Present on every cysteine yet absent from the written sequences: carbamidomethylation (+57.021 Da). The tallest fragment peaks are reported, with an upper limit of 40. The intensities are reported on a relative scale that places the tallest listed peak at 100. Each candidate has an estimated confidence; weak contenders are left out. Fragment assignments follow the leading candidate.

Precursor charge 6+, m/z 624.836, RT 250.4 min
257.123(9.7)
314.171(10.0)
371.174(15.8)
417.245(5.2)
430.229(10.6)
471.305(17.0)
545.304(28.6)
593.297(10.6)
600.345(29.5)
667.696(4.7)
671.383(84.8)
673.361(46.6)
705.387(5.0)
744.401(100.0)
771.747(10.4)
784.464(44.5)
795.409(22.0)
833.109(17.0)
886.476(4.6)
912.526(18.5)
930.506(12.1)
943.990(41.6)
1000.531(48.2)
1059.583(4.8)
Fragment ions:
m/z 417.245: y3+ +LER
m/z 545.304: y4+ +Q
m/z 673.361: y5+ +Q
m/z 744.401: y6+ +A
m/z 930.506: y8+ +SV
m/z 671.383: y12++
m/z 257.123: int(QQ)
Best match: QMGVPVHINIEEIRKPELDGM(+15.99)LVAQSVAQQLER (prob. 0.35); QM(+15.99)GVPVHINIEEIRKPELDGMLVAQSVAQQLER (prob. 0.25)

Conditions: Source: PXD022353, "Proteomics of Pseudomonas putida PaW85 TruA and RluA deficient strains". This one is from Pseudomonas putida KT2440. Proteolysis: trypsin. The mass spectrometer was LTQ Orbitrap XL.